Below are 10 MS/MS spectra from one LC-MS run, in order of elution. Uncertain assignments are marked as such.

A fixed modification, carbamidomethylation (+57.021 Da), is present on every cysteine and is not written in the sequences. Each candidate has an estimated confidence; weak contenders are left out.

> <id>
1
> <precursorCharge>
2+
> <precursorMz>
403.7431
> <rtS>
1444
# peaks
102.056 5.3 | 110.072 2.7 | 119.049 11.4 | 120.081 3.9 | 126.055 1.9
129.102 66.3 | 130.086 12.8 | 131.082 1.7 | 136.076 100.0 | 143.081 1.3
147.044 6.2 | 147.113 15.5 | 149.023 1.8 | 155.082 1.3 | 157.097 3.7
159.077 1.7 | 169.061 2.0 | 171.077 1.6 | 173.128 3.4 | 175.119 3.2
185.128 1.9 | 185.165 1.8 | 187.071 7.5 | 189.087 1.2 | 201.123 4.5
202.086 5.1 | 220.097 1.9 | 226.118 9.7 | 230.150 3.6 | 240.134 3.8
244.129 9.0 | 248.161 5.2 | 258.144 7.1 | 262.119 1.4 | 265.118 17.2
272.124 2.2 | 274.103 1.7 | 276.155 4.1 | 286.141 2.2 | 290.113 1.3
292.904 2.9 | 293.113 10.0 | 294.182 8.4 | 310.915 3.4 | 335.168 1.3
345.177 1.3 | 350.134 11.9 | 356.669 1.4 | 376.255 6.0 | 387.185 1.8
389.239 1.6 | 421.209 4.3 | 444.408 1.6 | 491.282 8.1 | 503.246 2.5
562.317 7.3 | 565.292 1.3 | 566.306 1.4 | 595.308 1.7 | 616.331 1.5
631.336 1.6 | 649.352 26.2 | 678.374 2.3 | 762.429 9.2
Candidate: KLAAEFK
Conf.: weak
Could also be: KELAAFK - very weak
Different peptides fit this precursor.
Peaks accounted for (top candidate): E immonium = 102.056, F immonium = 120.081, y1-18 = 129.102, y1-17 = 130.086, y1 = 147.113, y2 = 294.182, y5 = 565.292, y6 = 678.374
Apparently also in the isolation window: YEGVISADKTK/3 at m/z 404.22, with y2 = 248.161, b2 = 293.113, b3 = 350.134, y3 = 376.255, y4 = 491.282, y5 = 562.317, y6 = 649.352

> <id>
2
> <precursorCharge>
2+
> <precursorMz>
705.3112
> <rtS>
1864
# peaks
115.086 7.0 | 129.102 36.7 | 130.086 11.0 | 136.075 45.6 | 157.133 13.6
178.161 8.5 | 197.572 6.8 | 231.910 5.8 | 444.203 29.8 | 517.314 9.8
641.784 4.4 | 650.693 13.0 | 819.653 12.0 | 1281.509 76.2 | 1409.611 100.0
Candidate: unknown

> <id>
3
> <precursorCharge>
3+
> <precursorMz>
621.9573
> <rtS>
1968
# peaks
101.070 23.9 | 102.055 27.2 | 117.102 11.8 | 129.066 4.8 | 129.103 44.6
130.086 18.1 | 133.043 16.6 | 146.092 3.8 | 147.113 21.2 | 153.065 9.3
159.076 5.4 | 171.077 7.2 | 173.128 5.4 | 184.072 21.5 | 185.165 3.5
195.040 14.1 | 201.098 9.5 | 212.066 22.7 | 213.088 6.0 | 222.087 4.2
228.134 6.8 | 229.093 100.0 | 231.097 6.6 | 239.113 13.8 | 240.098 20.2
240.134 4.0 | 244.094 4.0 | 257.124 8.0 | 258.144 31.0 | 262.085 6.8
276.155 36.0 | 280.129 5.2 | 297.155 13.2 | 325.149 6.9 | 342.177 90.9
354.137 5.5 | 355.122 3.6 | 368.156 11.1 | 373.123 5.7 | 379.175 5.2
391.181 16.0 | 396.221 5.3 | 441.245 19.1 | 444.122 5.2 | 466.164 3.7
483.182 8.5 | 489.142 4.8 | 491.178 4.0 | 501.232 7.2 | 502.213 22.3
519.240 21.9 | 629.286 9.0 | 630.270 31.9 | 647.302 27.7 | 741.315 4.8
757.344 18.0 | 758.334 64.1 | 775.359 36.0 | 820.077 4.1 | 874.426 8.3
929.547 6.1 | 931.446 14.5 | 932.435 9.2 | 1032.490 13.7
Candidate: NNLVCTETGVQQQDEK picked at isotope +1
Conf.: strong
Could also be: -
Stretches of unproven order: C5-E7
Peaks accounted for: Q immonium = 101.070, E immonium = 102.055, y1-18 = 129.103, y1-17 = 130.086, C(cam) immonium = 133.043, y1 = 147.113, int. TG = 159.076, a2 = 201.098, b2-17 = 212.066, int. TE-18 = 213.088, int. NL = 228.134, b2 = 229.093, int. TE = 231.097, int. QD = 244.094, int. QQ = 257.124, y2-18 = 258.144, int. CT = 262.085, y2 = 276.155, b3-17 = 325.149, b3 = 342.177, y6-18^2 = 379.175, y3 = 391.181, b4 = 441.245, y4-18 = 501.232, y4-17 = 502.213, y4 = 519.240, y5-18 = 629.286, y5-17 = 630.270, y5 = 647.302, y6-18 = 757.344, y6-17 = 758.334, y6 = 775.359, y7 = 874.426, y8 = 931.446, y9 = 1032.490

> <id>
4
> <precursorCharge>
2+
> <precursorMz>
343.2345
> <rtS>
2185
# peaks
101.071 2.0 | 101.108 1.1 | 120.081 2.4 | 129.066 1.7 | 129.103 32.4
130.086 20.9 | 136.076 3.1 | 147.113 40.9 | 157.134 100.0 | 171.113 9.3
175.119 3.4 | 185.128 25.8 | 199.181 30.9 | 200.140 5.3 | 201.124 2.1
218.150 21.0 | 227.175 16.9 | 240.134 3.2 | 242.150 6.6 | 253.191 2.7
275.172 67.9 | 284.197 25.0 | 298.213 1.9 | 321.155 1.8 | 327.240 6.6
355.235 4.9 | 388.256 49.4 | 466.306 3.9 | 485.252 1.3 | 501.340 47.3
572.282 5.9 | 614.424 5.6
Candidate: ALLLGAK
Conf.: very strong
Could also be: -
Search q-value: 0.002; Stretches of unproven order: none
Peaks accounted for: int. GA-28 = 101.071, K immonium = 101.108, int. GA = 129.066, y1-18 = 129.103, y1-17 = 130.086, y1 = 147.113, a2 = 157.134, int. LG = 171.113, b2 = 185.128, int. LL-28 = 199.181, y2-18 = 200.140, y2-17 = 201.124, y2 = 218.150, int. LL = 227.175, int. LGA = 242.150, y3 = 275.172, int. LLG = 284.197, b3 = 298.213, int. LLGA = 355.235, y4 = 388.256, y5 = 501.340, y6 = 614.424

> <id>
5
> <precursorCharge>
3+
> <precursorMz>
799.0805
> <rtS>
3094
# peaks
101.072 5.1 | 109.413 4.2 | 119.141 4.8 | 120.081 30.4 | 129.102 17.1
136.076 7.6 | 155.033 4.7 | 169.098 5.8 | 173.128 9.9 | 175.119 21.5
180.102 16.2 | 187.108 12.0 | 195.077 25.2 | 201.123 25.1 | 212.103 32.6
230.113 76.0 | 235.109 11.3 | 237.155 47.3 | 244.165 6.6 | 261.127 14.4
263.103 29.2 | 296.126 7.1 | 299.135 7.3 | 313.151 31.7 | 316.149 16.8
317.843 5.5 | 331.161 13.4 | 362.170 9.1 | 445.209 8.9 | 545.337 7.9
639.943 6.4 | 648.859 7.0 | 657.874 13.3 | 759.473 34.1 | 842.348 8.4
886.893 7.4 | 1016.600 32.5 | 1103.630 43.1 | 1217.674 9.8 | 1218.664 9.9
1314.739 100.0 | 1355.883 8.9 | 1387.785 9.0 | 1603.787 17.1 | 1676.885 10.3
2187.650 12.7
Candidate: no confident match

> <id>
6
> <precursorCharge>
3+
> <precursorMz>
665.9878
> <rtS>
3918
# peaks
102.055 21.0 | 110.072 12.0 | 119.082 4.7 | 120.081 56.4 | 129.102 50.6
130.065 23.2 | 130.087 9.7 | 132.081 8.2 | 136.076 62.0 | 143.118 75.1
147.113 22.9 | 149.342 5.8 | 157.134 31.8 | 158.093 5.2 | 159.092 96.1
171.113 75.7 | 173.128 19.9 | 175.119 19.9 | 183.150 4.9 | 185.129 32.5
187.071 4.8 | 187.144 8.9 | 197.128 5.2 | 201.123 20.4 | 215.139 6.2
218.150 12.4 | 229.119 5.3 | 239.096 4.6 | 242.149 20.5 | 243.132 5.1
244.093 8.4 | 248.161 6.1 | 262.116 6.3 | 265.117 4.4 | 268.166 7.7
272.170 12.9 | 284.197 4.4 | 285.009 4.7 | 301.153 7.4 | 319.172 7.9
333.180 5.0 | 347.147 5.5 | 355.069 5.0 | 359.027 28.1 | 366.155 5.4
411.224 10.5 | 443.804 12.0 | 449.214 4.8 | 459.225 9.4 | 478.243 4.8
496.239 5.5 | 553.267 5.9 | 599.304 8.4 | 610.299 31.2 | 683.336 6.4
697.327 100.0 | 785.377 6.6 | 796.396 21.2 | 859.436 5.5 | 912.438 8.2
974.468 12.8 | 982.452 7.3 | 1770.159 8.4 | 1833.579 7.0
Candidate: none found

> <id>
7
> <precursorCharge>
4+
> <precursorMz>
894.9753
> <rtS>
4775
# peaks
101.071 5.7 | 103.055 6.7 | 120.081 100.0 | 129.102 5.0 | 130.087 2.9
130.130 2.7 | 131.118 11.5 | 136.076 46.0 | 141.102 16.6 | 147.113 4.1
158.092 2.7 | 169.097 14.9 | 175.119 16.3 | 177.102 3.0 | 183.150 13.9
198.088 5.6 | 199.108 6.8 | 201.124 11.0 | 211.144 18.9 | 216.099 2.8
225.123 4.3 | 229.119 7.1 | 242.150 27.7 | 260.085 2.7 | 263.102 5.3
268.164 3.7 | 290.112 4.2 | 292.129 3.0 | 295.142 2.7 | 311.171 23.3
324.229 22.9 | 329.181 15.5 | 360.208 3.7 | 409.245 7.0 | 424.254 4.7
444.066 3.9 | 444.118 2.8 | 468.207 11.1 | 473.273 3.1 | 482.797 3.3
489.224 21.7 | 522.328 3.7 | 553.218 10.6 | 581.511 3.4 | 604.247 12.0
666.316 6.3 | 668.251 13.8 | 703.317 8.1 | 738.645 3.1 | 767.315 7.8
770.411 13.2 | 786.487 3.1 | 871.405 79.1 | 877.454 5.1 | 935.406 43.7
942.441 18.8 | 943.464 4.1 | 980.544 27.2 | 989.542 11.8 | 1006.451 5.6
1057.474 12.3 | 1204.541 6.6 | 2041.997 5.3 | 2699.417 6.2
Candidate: unknown
Seems to contain ions of: IQSLPTPLLYSGFFDAPAVDACM(ox)R/3 at m/z 895.77, with y1 = 175.119, b2 = 242.150, b3 = 329.181, y5 = 668.251, y6 = 767.315, y8 = 935.406, y9 = 1006.451

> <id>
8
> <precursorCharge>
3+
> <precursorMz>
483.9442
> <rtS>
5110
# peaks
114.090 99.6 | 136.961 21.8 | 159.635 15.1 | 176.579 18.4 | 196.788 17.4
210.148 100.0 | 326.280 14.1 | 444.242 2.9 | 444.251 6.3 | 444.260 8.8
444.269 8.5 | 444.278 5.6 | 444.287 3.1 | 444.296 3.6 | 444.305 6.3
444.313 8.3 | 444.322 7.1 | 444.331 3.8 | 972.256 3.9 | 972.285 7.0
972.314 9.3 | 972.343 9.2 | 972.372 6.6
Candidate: no peptide assigned

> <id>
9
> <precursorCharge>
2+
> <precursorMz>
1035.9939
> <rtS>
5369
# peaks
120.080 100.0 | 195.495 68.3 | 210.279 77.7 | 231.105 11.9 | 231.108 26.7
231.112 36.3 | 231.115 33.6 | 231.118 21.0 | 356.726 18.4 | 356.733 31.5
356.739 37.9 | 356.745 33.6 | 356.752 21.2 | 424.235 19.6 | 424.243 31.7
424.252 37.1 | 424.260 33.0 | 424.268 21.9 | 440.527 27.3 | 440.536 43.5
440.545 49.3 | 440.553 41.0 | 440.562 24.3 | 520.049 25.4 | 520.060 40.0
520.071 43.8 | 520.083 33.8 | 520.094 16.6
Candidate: no confident match

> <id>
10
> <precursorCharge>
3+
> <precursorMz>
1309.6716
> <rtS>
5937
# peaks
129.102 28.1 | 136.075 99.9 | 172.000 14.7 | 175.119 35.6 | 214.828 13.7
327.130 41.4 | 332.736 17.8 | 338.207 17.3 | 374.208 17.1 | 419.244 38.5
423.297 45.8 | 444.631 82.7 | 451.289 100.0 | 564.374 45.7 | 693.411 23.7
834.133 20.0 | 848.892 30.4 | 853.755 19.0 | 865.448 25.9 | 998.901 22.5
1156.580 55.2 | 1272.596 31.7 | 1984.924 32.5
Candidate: (pyro)-QLLILEAESATKPIYVYIDSPGGDVDAGYAIFDMIR
Conf.: strong
Could also be: -
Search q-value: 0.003; Protein match: ATP-dependent Clp protease proteolytic subunit (clpP, A0A0B7GZ26); Residues: 45-80; Stretches of unproven order: Q1-L3, A7-S20, P21-D26, A27-Y29, A30-D33, M34-I35
Peaks accounted for: Y immonium = 136.075, y1 = 175.119, int. PGGD = 327.130, b3 = 338.207, int. PIY = 374.208, y3 = 419.244, a4 = 423.297, b4 = 451.289, b5 = 564.374, b6 = 693.411, y16^2 = 848.892, y7 = 865.448, y10 = 1156.580

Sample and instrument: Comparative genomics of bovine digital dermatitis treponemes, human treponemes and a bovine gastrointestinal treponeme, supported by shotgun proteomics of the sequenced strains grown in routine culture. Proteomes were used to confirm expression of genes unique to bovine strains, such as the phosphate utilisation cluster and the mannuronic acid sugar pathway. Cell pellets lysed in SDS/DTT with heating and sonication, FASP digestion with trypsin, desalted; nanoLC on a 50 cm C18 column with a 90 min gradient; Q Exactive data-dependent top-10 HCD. Sample details: material: cell pellet. The digest was prepared with trypsin. The mass spectrometer was Q Exactive.